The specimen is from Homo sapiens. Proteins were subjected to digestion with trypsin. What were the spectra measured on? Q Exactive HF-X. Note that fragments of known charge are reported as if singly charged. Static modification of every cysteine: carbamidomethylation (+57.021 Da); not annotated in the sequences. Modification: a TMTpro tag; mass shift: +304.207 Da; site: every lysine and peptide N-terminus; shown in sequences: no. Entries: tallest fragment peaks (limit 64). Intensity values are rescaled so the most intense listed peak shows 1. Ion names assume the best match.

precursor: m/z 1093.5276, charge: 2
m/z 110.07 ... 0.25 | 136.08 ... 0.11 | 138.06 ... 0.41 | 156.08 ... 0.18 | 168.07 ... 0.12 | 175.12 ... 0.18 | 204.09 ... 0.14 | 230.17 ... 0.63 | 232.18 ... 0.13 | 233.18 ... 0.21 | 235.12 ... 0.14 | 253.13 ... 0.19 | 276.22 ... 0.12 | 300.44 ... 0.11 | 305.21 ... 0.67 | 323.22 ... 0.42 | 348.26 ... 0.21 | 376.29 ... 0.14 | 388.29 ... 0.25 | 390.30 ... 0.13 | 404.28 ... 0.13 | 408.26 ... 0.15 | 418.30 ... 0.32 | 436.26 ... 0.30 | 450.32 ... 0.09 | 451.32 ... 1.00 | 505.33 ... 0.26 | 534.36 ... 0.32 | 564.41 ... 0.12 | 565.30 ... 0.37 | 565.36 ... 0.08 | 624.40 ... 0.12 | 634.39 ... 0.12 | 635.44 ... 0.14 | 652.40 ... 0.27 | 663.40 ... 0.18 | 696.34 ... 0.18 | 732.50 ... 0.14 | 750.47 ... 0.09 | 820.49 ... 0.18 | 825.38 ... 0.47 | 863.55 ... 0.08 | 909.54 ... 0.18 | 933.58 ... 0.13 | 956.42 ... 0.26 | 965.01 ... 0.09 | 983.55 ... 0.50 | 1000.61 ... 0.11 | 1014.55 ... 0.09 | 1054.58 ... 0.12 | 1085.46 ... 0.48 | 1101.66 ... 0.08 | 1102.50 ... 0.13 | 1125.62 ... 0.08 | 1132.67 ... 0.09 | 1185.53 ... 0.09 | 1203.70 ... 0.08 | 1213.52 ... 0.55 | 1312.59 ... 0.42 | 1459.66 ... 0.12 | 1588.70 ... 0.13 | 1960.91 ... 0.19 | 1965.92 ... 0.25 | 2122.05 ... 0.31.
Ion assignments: intact tag = 305.21, a1 = 408.26, b1 = 436.26, y1 = 451.32, y2-CH4SO = 534.36, b2 = 565.30, y3-CH4SO = 663.40, b3 = 696.34, b4 = 825.38, y5-CH4SO = 909.54, b5 = 956.42, b6 = 1085.46, a7 = 1185.53, b7 = 1213.52, b8 = 1312.59, b9 = 1459.66, b10 = 1588.70
Likeliest peptide: MEMEMEQVFEM[Oxidation]K
Reliability: 0.99
PTMs: oxidation on M11
Chemical formula: C81[13C]14H154N16[15N]4O29S4
Error: -0.8 ppm
Bonds covered: 11 of 11
Taxon: Homo sapiens
Observed mass: 2185.041 Da